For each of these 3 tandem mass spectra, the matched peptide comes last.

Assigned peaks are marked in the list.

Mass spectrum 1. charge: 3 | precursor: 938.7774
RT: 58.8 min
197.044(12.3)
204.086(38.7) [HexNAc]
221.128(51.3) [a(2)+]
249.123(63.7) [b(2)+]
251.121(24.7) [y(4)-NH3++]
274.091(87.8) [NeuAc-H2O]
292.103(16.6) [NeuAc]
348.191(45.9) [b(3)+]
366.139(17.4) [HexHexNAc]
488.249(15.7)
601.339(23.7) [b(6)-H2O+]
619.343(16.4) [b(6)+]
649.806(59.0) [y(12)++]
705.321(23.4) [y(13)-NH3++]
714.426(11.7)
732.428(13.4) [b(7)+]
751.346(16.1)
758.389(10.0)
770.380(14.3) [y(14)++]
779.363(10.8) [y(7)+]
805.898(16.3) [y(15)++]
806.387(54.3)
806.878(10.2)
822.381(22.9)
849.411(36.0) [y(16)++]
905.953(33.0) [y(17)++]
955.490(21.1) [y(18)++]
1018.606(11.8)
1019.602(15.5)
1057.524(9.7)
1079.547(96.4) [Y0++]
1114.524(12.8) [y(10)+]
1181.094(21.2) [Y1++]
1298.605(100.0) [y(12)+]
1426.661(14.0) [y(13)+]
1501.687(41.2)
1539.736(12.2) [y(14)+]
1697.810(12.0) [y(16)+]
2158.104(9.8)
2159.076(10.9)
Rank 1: TFVLSALQPSPTHSSSNTQR + O-linked sugar of composition HexNAc1Hex1NeuAc1 (+656.228 Da) (site open) (0.90)
Neutral mass: 2813.310 Da

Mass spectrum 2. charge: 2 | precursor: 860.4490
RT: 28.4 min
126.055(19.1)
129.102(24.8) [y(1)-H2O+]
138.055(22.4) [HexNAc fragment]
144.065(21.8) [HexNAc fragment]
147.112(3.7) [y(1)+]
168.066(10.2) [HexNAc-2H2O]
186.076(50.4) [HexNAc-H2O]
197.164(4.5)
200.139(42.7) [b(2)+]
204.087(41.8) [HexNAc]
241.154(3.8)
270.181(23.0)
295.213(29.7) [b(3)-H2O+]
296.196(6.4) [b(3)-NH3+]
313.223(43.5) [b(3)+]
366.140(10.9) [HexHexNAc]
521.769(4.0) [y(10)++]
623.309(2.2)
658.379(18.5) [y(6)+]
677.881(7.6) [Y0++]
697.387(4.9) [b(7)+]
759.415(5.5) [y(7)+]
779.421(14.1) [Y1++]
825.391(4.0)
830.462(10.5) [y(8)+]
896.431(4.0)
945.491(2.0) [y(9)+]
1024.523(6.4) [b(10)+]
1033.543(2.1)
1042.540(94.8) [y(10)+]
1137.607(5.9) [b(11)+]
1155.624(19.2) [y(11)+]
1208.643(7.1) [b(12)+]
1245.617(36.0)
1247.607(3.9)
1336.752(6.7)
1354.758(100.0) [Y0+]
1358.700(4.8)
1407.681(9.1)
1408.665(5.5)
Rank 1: AKLPDATPTELAK + O-linked sugar of composition HexNAc1Hex1 (+365.132 Da) (site open) (0.90)
Neutral mass: 1718.883 Da

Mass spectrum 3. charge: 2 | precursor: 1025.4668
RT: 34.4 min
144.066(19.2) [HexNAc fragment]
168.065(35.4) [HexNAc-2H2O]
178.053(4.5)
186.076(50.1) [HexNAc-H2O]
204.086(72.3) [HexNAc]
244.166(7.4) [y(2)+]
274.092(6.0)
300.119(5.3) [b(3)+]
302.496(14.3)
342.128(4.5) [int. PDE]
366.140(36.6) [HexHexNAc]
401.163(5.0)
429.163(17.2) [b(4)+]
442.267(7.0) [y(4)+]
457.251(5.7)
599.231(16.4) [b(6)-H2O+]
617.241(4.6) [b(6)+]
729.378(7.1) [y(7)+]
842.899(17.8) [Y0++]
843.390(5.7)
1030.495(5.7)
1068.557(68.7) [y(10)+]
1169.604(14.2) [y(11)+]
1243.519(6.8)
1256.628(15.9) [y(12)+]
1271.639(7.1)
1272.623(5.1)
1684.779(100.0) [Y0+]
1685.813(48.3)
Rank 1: SPDESTPELSAEPTPK and O-linked sugar of composition HexNAc1Hex1 (+365.132 Da), position not fixed by the fragments (0.90)
Neutral mass: 2048.919 Da

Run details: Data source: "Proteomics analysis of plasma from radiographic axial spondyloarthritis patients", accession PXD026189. The sample material stems from Homo sapiens. Protein cleavage by trypsin. Spectrometer: Q Exactive HF.